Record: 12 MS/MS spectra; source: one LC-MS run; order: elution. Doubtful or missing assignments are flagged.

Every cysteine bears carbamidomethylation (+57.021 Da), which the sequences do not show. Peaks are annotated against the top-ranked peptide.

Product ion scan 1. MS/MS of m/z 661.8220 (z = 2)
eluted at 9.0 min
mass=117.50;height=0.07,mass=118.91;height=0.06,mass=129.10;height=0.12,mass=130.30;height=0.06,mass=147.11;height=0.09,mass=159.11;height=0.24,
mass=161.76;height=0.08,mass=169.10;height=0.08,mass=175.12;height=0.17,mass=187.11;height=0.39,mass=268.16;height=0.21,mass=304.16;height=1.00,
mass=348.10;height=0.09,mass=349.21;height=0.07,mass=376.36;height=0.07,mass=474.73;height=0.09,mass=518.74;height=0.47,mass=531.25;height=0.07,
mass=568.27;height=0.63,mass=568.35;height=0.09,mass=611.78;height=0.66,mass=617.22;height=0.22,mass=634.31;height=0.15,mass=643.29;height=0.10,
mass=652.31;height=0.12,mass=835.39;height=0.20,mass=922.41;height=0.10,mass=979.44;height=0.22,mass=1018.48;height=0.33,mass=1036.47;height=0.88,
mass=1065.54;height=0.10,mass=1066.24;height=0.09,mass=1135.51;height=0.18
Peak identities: 175.12 is y1 +R, 304.16 is y2 +E, 634.31 is y5 +SKD, 835.39 is y7 +SN, 979.44 is y9 +GS, 1036.47 is y10 +G, 518.74 is y10(2+), 568.27 is y11(2+) +V, 611.78 is y12(2+) +S, 187.11 is b2 +VS, 1018.48 is b11, 169.10 is b2-H2O, 268.16 is b3-H2O, 159.11 is a2, 652.31 is parent-H2O(2+)
Sequence: VSVGGSSNSKDER at M+1 [99%]
Modifications: none; Molecular formula: C51H88N18O23; Explained intensity: 77%; Protein match: Rab3 GTPase-activating protein catalytic subunit (AXG93_2016s1320, A0A176VVE6); Residues: 941-953; Neutral mass: 1321.629 Da (M+1 peak)

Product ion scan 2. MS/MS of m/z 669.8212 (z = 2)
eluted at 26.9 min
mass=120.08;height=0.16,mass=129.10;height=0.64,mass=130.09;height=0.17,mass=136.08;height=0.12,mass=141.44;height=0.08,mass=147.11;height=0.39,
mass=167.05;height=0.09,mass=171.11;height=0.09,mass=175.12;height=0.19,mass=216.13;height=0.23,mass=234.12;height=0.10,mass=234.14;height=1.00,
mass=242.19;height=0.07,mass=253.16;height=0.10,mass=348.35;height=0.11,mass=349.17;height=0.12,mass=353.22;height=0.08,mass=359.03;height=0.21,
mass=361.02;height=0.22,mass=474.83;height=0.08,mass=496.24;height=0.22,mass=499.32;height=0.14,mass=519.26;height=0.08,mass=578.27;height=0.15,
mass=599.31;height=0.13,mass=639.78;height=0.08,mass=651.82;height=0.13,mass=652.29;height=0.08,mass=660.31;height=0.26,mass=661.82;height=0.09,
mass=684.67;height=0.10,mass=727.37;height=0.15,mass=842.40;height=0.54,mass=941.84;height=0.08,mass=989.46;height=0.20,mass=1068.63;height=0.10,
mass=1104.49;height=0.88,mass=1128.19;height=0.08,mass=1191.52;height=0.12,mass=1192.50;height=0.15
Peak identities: 147.11 is y1 +K, 234.14 is y2 +S, 349.17 is y3 +D, 496.24 is y4 +F, 599.31 is b5, 727.37 is b6 +Q, 842.40 is b7 +D, 989.46 is b8 +F, 1104.49 is b9 +D, 1191.52 is b10 +S, 129.10 is y1-H2O, 130.09 is y1-NH3, 216.13 is y2-H2O, 253.16 is b2-NH3, 660.31 is parent-H2O(2+), 120.08 is immonium F
Sequence: LREAEQDFDSK at M+1 [99%]
Modifications: none; Molecular formula: C56H88N16O22; Explained intensity: 66%; Neutral mass: 1337.628 Da (M+1 peak)

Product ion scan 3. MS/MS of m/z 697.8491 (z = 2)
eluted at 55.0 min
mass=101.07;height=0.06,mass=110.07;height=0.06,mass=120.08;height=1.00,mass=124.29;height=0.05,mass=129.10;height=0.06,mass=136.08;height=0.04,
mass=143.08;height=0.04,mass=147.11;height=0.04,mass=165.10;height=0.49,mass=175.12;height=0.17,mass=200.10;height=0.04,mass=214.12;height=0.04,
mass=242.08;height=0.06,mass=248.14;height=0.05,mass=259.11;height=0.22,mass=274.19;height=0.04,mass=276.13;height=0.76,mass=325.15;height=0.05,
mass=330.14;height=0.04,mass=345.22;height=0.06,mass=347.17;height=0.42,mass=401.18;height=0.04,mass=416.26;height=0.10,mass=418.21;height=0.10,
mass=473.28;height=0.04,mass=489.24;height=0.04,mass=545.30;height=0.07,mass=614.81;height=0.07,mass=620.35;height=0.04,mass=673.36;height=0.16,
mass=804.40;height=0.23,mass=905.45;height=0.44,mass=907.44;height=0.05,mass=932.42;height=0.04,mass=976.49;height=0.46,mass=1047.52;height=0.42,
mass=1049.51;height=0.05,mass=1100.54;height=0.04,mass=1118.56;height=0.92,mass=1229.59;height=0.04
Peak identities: 175.12 is y1 +R, 274.19 is y2 +V, 345.22 is y3 +A, 416.26 is y4 +A, 545.30 is y5 +E, 673.36 is y6 +Q, 804.40 is y7 +M, 905.45 is y8 +T, 976.49 is y9 +A, 1047.52 is y10 +A, 1118.56 is y11 +A, 276.13 is b2 +FQ, 347.17 is b3 +A, 418.21 is b4 +A, 489.24 is b5 +A, 1100.54 is y11-H2O, 1229.59 is y12-NH3, 614.81 is y12-H2O(2+), 259.11 is b2-NH3, 330.14 is b3-NH3, 401.18 is b4-NH3, 248.14 is a2, 143.08 is internal AA, 200.10 is internal QA, 214.12 is internal AAA, 101.07 is immonium Q, 120.08 is immonium F
Sequence: FQAAATMQEAAVR at M+1 [99%]
Modifications: none; Molecular formula: C59H96N18O19S; Explained intensity: 85%; Neutral mass: 1393.684 Da (M+1 peak)

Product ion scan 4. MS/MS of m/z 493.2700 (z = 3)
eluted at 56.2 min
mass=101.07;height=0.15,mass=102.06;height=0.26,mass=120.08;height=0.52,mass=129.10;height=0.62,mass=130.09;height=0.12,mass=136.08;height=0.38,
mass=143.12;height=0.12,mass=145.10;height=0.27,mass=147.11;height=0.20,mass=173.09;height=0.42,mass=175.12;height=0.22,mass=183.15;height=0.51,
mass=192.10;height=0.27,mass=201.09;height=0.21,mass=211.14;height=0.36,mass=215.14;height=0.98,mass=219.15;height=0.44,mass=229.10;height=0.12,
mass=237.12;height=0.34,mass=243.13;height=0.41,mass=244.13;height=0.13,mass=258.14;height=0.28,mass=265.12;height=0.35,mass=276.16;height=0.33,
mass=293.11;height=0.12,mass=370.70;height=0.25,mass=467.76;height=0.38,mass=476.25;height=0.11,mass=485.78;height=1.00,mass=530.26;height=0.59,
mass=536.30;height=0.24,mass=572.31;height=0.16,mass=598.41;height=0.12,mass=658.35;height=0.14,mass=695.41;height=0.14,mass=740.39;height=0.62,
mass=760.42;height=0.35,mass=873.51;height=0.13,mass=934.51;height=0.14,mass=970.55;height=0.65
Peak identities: 147.11 is y1 +K, 276.16 is y2 +E, 760.42 is y6, 873.51 is y7 +L, 970.55 is y8 +P, 485.78 is y8(2+), 536.30 is y9(2+) +T, 243.13 is b2 +LE, 129.10 is y1-H2O, 130.09 is y1-NH3, 258.14 is y2-H2O, 215.14 is a2, 695.41 is internal PLLQKD, 101.07 is immonium Q, 102.06 is immonium E, 136.08 is immonium Y
Sequence: LEYTPLLQKDEK at M+1 [99%]
Modifications: none; Molecular formula: C67H109N15O22; Explained intensity: 47%; Neutral mass: 1476.788 Da (M+1 peak)

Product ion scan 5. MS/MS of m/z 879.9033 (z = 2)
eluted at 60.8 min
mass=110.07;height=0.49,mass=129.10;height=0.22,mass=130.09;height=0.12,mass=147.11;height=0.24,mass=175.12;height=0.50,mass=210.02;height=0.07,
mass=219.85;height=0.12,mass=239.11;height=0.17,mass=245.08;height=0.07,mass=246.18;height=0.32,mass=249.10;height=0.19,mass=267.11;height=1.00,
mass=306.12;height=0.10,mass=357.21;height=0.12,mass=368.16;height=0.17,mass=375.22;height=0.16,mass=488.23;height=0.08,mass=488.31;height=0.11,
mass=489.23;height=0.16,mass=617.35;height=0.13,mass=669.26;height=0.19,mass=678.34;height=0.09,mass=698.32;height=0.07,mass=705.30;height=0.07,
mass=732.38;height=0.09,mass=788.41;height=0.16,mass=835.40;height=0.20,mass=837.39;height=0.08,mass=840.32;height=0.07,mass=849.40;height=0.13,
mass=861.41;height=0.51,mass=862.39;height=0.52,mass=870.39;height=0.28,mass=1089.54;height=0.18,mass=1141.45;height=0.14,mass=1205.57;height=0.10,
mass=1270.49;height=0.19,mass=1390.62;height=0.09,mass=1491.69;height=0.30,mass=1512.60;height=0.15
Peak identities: 147.11 is y1 +K, 246.18 is y2 +V, 375.22 is y3 +E, 488.31 is y4 +I, 617.35 is y5 +E, 732.38 is y6 +D, 1089.54 is y10, 1390.62 is y12 +WD, 1491.69 is y13 +T, 267.11 is b2 +HE, 368.16 is b3 +T, 669.26 is b5 +WD, 840.32 is b7 +GN, 1141.45 is b10 +SVD, 1270.49 is b11 +E, 1512.60 is b13 +IE, 129.10 is y1-H2O, 130.09 is y1-NH3, 357.21 is y3-H2O, 249.10 is b2-H2O, 239.11 is a2, 870.39 is parent-H2O(2+), 245.08 is internal DE, 110.07 is immonium H
Sequence: HETWDGNSVDEIEVK at M+1 [99%]
Modifications: none; Molecular formula: C75H112N20O29; Explained intensity: 64%; Neutral mass: 1757.792 Da (M+1 peak)

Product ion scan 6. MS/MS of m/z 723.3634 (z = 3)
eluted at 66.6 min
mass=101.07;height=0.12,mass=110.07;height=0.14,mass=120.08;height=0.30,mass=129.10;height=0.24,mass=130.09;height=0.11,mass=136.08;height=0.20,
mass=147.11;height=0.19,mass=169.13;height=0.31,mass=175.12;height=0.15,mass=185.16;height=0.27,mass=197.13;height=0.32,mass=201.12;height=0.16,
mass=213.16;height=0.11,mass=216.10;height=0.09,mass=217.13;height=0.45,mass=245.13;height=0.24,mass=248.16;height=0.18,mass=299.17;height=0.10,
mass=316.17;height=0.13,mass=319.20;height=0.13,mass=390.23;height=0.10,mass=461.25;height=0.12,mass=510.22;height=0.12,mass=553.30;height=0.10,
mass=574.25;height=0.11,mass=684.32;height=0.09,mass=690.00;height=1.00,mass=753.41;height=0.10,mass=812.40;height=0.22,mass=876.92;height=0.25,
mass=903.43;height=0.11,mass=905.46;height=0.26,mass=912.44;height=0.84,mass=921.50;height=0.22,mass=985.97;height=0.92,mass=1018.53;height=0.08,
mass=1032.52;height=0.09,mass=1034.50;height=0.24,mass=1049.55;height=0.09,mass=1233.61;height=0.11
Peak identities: 147.11 is y1 +K, 248.16 is y2 +T, 319.20 is y3 +A, 390.23 is y4 +A, 553.30 is y5 +Y, 753.41 is y7 +SL, 921.50 is y9 +PA, 461.25 is y9(2+), 1049.55 is y10 +Q, 812.40 is y15(2+), 876.92 is y16(2+) +E, 912.44 is y17(2+) +A, 985.97 is y18(2+) +F, 1034.50 is y19(2+) +P, 690.00 is y19(3+), 197.13 is b2 +VP, 129.10 is y1-H2O, 130.09 is y1-NH3, 903.43 is y17-H2O(2+), 169.13 is a2, 201.12 is internal SL, 217.13 is internal PF-CO, 245.13 is internal PF, 316.17 is internal PFA, 101.07 is immonium Q, 120.08 is immonium F, 136.08 is immonium Y
Sequence: VPFAESDRTDQPASLYAATK at M+1 [99%]
Modifications: none; Molecular formula: C95H147N25O33; Explained intensity: 81%; Protein match: UDP-glucuronate 4-epimerase (AXG93_2964s1240, A0A176VJW3); Residues: 262-281; Neutral mass: 2167.068 Da (M+1 peak)

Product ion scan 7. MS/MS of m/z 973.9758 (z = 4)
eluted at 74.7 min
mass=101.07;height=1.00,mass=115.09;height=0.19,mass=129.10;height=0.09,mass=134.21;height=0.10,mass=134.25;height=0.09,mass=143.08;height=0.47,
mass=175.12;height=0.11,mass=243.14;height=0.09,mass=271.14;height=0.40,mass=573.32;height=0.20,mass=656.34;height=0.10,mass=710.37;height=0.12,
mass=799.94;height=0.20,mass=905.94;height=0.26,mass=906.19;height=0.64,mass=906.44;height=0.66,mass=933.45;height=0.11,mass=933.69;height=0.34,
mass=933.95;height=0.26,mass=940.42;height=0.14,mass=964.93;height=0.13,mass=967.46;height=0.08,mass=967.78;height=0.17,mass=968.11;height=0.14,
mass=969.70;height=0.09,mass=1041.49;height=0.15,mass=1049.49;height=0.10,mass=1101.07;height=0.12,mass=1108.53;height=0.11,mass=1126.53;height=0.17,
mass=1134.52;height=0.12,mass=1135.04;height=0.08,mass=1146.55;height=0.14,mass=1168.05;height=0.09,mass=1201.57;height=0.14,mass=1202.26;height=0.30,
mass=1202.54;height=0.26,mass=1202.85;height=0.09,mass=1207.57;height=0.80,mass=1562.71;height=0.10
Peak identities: 573.32 is y5, 710.37 is y6 +H, 940.42 is y8 +DD, 1126.53 is y10 +SV, 1041.49 is y28(3+), 1207.57 is y34(3+), 143.08 is b2 +AA, 271.14 is b3 +Q, 1135.04 is b22(2+), 129.10 is y1-H2O, 1108.53 is y10-H2O, 967.46 is b11-H2O, 115.09 is a2, 243.14 is a3, 101.07 is immonium Q
Sequence: AAQPSGGSISENAENYDKAHLQVGLVQSVDDHPISEK at M+2 [40%] or AAQPSGGSISENAENYDKAHLQVGLVQ[+0.9840]SVDDHPISEK at M+1 [5%] or AAQPSGGSISENAENYDKAHLQ[+0.9840]VGLVQSVDDHPISEK at M+1 [5%] or other [50%]
Neutral mass: 3891.874 Da (M+2 peak)

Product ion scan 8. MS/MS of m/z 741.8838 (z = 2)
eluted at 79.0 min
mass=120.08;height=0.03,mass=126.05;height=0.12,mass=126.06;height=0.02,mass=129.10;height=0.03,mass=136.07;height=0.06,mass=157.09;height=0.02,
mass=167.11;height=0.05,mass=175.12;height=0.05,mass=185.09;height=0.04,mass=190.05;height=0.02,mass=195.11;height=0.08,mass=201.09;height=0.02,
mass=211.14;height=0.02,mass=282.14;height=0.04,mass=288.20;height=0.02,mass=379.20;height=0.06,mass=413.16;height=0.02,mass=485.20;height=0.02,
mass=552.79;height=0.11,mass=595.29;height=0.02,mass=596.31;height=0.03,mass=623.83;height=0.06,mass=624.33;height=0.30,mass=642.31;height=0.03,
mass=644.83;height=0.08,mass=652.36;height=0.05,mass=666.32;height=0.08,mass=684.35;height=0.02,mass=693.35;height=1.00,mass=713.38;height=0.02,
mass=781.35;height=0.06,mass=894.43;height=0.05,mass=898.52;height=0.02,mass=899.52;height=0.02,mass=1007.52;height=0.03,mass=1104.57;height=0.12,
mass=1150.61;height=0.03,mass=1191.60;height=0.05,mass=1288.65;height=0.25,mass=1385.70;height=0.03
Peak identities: 595.29 is y5, 666.32 is y6 +A, 781.35 is y7 +D, 894.43 is y8 +I, 1007.52 is y9 +L, 552.79 is y10(2+) +P, 1191.60 is y11 +S, 596.31 is y11(2+), 1288.65 is y12 +P, 644.83 is y12(2+), 1385.70 is y13 +P, 693.35 is y13(2+), 195.11 is b2 +PP, 379.20 is b4 +PS, 1104.57 is b11, 684.35 is y13-H2O(2+), 185.09 is internal PS, 211.14 is internal PL, 282.14 is internal PPS, 120.08 is immonium F
Sequence: PPPSPLIDASEFGR [99%]
Modifications: none; Molecular formula: C67H103N17O21; Explained intensity: 69%; Neutral mass: 1481.753 Da

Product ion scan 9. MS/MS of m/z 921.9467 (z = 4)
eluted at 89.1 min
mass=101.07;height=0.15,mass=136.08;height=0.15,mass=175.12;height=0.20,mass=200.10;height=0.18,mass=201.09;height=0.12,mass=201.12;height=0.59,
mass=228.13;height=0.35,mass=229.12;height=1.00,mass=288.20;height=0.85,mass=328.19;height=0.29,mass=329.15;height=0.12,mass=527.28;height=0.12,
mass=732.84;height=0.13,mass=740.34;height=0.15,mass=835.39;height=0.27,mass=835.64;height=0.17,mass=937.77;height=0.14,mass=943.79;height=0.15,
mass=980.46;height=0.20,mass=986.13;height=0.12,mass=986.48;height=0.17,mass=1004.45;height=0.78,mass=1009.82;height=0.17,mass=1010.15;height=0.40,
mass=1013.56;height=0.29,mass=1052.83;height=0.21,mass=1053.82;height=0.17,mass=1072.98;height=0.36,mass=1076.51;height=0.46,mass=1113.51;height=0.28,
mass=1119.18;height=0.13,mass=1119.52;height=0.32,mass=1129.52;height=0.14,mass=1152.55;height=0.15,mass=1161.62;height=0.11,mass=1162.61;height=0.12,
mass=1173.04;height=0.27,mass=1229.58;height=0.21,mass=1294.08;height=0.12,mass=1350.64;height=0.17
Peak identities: 175.12 is y1 +R, 288.20 is y2 +L, 740.34 is y12(2+), 1004.45 is y18(2+), 1072.98 is y19(2+) +H, 1129.52 is y20(2+) +L, 1173.04 is y21(2+) +S, 1229.58 is y22(2+) +L, 1350.64 is y24(2+) +LE, 986.13 is y26(3+) +QQ, 1009.82 is y27(3+) +A, 1052.83 is y28(3+) +E, 1076.51 is y29(3+) +A, 229.12 is b2 +DL, 328.19 is b3 +V, 527.28 is b5 +QA, 201.12 is a2, 200.10 is internal QA, 201.09 is internal AE, 228.13 is internal VQ, 329.15 is internal QAE, 101.07 is immonium Q, 1010.15 is y27(3+)+i
Sequence: DLVQAEAQQLELSLHPSTGADTSREDLMEDDLR at M+2 [98%]
Modifications: none; Molecular formula: C152H248N44O60S; Explained intensity: 71%; Neutral mass: 3683.758 Da (M+2 peak)

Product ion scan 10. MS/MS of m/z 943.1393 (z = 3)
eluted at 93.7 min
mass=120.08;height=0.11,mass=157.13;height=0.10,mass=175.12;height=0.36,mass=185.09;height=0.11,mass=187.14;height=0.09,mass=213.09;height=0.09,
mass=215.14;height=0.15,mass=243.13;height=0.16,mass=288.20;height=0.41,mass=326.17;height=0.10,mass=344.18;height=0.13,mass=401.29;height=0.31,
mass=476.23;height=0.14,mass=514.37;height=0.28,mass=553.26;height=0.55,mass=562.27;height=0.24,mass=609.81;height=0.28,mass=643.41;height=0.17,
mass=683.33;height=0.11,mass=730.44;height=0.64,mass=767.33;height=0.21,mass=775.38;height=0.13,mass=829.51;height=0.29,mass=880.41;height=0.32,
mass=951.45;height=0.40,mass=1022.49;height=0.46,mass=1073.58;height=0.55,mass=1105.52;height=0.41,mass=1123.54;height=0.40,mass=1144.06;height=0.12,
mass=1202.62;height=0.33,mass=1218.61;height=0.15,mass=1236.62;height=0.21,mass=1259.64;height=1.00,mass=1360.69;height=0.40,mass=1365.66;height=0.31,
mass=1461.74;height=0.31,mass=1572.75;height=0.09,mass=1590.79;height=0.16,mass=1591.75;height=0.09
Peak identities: 175.12 is y1 +R, 288.20 is y2 +I, 401.29 is y3 +I, 514.37 is y4 +L, 643.41 is y5 +E, 730.44 is y6 +S, 829.51 is y7 +V, 1073.58 is y9 +ED, 1202.62 is y10 +E, 1259.64 is y11 +G, 1360.69 is y12 +T, 1461.74 is y13 +T, 1590.79 is y14 +E, 767.33 is b8, 880.41 is b9 +I, 951.45 is b10 +A, 476.23 is b10(2+), 1022.49 is b11 +A, 1123.54 is b12 +T, 562.27 is b12(2+), 1236.62 is b13 +L, 1365.66 is b14 +E, 683.33 is b14(2+), 1105.52 is b12-H2O, 553.26 is b12-H2O(2+), 1218.61 is b13-H2O, 609.81 is b13-H2O(2+), 775.38 is b16-H2O(2+), 157.13 is a2, 187.14 is internal TL-CO, 215.14 is internal TL, 243.13 is internal IE
Sequence: AIESHGGDIAATLETTGEEDVSELIIR at M+1 [99%]
Modifications: none; Molecular formula: C119H196N32O47; Explained intensity: 92%; Neutral mass: 2826.396 Da (M+1 peak)

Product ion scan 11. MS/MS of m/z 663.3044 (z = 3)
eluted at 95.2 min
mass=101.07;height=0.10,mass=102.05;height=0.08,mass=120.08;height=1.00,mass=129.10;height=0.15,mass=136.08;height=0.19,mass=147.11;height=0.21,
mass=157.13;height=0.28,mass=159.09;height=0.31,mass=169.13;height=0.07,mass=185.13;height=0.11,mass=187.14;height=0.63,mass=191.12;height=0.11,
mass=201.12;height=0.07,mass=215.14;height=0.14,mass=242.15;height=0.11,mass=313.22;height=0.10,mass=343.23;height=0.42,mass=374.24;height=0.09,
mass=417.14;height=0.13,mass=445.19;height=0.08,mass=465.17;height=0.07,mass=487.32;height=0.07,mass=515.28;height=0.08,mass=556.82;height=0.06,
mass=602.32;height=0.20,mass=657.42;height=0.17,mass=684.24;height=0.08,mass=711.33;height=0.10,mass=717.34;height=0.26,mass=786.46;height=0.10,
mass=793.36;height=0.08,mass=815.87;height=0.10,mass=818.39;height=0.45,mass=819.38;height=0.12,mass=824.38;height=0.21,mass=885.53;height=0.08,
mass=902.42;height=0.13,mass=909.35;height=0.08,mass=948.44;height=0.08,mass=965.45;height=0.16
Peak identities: 147.11 is y1 +K, 343.23 is y3 +PV, 515.28 is y5 +GD, 602.32 is y6 +S, 717.34 is y7 +D, 818.39 is y8 +T, 965.45 is y9 +F, 215.14 is b2 +TI, 445.19 is b4 +DD, 909.35 is b7 +WYD, 129.10 is y1-H2O, 948.44 is y9-NH3, 187.14 is a2, 417.14 is internal DDW, 465.17 is internal DWY, 120.08 is immonium F, 136.08 is immonium Y, 159.09 is immonium W
Sequence: TIDDWYDLFTDSGDPVK at M+1 [99%]
Modifications: none; Molecular formula: C90H127N19O32; Explained intensity: 66%; Protein match: Phospholipase D (AXG93_104s1030, A0A176WTE8); Residues: 238-254; Neutral mass: 1986.891 Da (M+1 peak)

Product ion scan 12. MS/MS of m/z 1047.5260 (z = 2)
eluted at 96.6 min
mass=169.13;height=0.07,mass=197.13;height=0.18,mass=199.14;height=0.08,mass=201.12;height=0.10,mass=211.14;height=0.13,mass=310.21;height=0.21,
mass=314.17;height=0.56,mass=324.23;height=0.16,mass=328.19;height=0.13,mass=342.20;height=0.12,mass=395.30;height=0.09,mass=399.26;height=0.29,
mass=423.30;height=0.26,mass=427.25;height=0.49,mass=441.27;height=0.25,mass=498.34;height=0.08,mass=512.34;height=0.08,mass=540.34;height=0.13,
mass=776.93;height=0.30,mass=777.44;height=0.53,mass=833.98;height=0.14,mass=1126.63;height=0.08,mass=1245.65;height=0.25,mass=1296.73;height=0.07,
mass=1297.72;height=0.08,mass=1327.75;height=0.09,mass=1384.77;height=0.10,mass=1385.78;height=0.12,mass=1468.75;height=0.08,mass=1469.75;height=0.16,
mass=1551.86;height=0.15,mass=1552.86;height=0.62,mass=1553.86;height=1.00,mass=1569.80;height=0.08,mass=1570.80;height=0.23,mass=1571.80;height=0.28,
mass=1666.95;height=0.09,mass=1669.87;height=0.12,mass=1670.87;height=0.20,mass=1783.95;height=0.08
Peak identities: -
Sequence: not identified
Neutral mass: 2093.037 Da

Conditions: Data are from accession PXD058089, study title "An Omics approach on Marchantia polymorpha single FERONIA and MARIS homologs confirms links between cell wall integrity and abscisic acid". The specimen is from Marchantia polymorpha. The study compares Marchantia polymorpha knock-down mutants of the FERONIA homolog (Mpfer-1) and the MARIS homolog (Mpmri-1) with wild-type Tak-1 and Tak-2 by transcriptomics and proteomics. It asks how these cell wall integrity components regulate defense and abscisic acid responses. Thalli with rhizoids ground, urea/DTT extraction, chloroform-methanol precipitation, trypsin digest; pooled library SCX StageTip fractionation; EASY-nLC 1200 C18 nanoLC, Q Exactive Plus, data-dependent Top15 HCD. Sample details: run type: fraction series; material: thallus with rhizoids; pooled conditions: Tak-1, Tak-2, Mpfer-1, Mpmri-1; extract: strong cation exchange fractionation; fraction: SCX fraction 7. The proteins were cleaved with trypsin. For these measurements the instrument was Q Exactive Plus and fragmentation was done by HCD.